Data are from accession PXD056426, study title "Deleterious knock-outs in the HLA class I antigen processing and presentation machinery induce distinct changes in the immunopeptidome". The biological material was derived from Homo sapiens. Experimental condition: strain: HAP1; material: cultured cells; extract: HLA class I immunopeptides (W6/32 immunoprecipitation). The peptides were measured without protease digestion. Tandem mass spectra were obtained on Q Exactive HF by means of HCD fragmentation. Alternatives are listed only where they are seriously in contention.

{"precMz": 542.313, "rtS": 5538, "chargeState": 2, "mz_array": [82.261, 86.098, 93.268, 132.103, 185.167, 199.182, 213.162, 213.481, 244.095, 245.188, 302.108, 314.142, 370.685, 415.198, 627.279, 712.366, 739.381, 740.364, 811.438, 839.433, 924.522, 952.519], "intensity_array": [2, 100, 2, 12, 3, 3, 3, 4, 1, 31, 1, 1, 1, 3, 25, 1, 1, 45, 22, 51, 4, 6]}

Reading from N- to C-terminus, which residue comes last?
Leucine or isoleucine, written L/I.

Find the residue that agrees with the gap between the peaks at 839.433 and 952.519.
Measured gap 113.086 versus residue mass 113.084: a match to leucine or isoleucine (L/I).

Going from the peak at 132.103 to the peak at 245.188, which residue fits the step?
gap=113.085; residue=leucine or isoleucine (L/I); residue mass=113.084

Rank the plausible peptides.
REEPDLVLL
Assignment confidence: 99%

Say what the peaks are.
Imm-L/I (86.098); y1 (132.103); internal LV-CO (185.167); internal LV (213.162); y2 (245.188); b5 2+ (314.142); b6 2+ (370.685); b3 (415.198); b5 (627.279); a6 (712.366); b6 (740.364); a7 (811.438); b7 (839.433); a8 (924.522); b8 (952.519)